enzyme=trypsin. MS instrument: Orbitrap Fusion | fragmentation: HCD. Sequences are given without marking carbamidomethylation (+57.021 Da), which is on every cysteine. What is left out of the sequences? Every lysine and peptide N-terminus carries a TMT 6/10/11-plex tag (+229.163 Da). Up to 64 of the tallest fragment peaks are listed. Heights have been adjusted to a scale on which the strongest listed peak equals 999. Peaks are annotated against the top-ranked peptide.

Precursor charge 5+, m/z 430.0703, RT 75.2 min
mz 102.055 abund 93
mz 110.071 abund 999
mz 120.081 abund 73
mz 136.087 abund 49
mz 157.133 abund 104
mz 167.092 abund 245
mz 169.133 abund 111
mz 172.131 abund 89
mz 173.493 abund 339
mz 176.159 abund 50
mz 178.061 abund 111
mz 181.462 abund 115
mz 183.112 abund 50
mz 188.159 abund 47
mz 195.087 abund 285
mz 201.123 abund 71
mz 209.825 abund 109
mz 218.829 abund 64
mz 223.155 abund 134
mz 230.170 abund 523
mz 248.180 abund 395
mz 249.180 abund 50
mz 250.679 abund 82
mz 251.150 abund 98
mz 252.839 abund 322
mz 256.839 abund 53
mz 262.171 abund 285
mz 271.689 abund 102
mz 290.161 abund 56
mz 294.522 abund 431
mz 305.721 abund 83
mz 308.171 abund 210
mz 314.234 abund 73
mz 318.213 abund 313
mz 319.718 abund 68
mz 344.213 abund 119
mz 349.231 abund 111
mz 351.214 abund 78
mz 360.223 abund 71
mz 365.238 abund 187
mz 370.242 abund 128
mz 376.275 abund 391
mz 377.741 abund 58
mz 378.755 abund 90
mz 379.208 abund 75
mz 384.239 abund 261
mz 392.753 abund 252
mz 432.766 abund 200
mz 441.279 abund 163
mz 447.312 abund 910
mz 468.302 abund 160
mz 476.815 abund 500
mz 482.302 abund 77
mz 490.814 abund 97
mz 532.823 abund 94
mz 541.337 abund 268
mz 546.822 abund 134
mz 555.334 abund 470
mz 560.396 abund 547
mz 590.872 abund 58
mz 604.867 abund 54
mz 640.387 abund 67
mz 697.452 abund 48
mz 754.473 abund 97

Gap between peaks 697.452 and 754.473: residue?
The step is 57.021; glycine (G) has residue mass 57.021 and matches it.

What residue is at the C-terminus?
It is lysine (K).

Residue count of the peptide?
A total of 15 residues.

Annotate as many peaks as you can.
376.28: y1 +K | 447.31: y2 +A | 560.40: y3 +L | 697.45: y4 +H | 349.23: y4²⁺ | 754.47: y5 +G | 377.74: y5²⁺ | 271.69: b2²⁺ +RR | 181.46: b2³⁺ | 392.75: b4²⁺ +IE | 262.17: b4³⁺ | 441.28: b5²⁺ +P | 294.52: b5³⁺ | 490.81: b6²⁺ +V | 555.33: b7²⁺ +E | 604.87: b8²⁺ +V | 640.39: b9²⁺ +A | 319.72: b3-NH3²⁺ | 384.24: b4-NH3²⁺ | 432.77: b5-NH3²⁺ | 482.30: b6-NH3²⁺ | 546.82: b7-NH3²⁺ | 167.09: int. GH-CO | 195.09: int. GH | 223.16: int. HL-CO | 251.15: int. HL | 308.17: int. LGH | 379.21: int. ALGH | 102.06: imm. E | 110.07: imm. H | 230.17: whole tag

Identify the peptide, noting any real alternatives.
RRIEPVEVALGHLAK
Confidence: near certain
Also possible: -

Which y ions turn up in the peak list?
y1, y2, y3, y4 and y5.

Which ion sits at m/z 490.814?
The annotation at m/z 490.814 is b6²⁺, which stands for the first 6 residues (RRIEPV), charge 2+.

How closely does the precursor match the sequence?
We calculate m/z 430.0703, so the error is 0.0 ppm.

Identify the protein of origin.
Titin (A0A8D0P1X1), residues 4445 to 4459 (not unique: other genes encoding it, 17).